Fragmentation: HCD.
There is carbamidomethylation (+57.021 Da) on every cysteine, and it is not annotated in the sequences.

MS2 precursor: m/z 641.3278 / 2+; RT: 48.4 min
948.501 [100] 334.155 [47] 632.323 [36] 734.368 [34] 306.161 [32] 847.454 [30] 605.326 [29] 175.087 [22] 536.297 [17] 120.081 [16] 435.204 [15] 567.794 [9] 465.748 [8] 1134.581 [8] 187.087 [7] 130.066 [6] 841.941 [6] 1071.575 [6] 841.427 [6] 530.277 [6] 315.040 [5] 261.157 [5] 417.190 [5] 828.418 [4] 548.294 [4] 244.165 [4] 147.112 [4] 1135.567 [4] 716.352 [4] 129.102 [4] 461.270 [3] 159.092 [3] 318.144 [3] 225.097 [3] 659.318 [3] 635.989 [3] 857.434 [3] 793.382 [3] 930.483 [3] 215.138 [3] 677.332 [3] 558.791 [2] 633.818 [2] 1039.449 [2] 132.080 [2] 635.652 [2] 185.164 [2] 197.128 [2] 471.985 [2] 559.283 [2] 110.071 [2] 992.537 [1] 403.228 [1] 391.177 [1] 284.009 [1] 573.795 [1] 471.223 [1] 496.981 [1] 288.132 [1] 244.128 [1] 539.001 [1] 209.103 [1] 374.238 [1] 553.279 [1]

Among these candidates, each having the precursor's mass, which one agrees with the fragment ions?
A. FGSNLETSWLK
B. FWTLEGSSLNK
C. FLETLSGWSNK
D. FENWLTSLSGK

Best fit: B
How many b and y ions match? 3 for A, 13 for B, 4 for C and 3 for D.

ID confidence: 99%
Annotated peaks:
y1: 147.112
y2: 261.157
y3: 374.238
y4: 461.270
y6: 605.326
y7: 734.368
y8: 847.454
y9: 948.501
y10: 1134.581
y10^2: 567.794
b2: 334.155
b3: 435.204
b5: 677.332
y1-H2O: 129.102
y2-NH3: 244.128
y9-H2O: 930.483
y9-H2O^2: 465.748
y10-H2O^2: 558.791
y10-NH3^2: 559.283
b3-H2O: 417.190
b4-H2O: 530.277
b5-H2O: 659.318
a2: 306.161
prec-H2O^2: 632.323
int(TL-H2O): 197.128
int(TL): 215.138
int(WT): 288.132
Imm-F: 120.081
Imm-W: 159.092